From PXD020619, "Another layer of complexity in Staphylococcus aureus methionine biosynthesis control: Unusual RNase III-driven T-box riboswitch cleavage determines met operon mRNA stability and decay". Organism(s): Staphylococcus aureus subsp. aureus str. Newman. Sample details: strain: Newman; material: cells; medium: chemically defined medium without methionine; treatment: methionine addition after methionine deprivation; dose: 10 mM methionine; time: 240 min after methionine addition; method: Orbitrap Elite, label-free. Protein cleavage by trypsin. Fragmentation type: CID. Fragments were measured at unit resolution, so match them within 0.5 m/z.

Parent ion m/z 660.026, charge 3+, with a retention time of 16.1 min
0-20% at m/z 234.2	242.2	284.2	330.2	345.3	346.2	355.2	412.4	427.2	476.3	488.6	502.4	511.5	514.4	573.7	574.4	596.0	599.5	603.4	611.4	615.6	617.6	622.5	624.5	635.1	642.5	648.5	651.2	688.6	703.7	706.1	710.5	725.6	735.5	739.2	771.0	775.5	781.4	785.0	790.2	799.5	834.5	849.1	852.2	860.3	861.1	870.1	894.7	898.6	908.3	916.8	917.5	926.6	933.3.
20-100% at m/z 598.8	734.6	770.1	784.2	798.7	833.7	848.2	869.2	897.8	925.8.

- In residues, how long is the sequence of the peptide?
  Number of residues: 19.

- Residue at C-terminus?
  Lysine (K)

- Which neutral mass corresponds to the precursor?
  Using (m/z − 1.00728) × 3, the mass is 1977.056 Da.

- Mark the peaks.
  - 710.5: y6
- 781.4: y7
- 596.0: y11²⁺
- 624.5: y12²⁺
- 706.1: y13²⁺
- 734.6: y14²⁺
- 784.2: y15²⁺
- 833.7: y16²⁺
- 869.2: y17²⁺
- 925.8: y18²⁺
- 412.4: b4
- 511.5: b5
- 599.5: b12²⁺
- 860.3: b17²⁺ or y17-H2O²⁺
- 916.8: b18²⁺ or y18-H2O²⁺

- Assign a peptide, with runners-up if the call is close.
  KIAVVGYGSQGHAHAQNLK - 0.99

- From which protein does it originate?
  Ketol-acid reductoisomerase (NADP(+)) (ilvC, A6QIQ2), residues 19 to 37.

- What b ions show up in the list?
  b4, b5 and b12.

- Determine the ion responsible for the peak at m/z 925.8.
  The ion observed at m/z 925.8 is y18²⁺. It represents the last 18 residues (IAVVGYGSQGHAHAQNLK), charge 2+.

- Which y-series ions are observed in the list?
  y6, y7, y11, y12, y13, y14, y15, y16, y17 and y18.